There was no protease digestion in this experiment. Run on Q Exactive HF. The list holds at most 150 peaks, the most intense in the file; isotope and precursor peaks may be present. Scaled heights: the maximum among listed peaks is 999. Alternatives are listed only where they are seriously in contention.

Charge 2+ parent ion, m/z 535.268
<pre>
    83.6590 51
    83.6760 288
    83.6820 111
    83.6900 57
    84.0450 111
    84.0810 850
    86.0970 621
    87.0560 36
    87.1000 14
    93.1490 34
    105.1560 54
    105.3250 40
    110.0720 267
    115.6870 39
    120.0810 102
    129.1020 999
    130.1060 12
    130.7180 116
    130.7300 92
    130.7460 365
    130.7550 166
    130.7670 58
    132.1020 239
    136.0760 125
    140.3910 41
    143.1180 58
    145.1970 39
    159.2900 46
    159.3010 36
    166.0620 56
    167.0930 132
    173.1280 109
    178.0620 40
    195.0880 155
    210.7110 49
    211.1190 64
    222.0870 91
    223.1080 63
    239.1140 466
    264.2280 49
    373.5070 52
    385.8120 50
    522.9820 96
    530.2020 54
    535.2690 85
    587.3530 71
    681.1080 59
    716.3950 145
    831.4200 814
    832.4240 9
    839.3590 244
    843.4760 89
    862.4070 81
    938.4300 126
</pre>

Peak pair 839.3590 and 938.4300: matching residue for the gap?
The peaks are 99.0710 apart, matching valine (V) with residue mass 99.0684.

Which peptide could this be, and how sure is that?
THDEREAVI
Confidence: 0.99
Competing matches: none close

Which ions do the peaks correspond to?
imm(E-18) (84.0450), imm(L/I) (86.0970), imm(L/I) 13C (87.1000), imm(H) (110.0720), y1 (132.1020), a2 (211.1190), b2 (239.1140), precursor^2 (535.2690), y5 (587.3530), y6 (716.3950), y7 (831.4200), y7 13C (832.4240), b7 (839.3590), b8 (938.4300)

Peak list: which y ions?
y1, y5, y6 and y7.

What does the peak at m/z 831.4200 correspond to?
m/z: 831.4200 | Ion: y7 | Description: the last 7 residues (DEREAVI), charge 1+

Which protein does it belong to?
Phosphorylase b kinase regulatory subunit beta (PHKB, Q93100), residues 841 to 849.

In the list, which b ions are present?
b2, b7 and b8.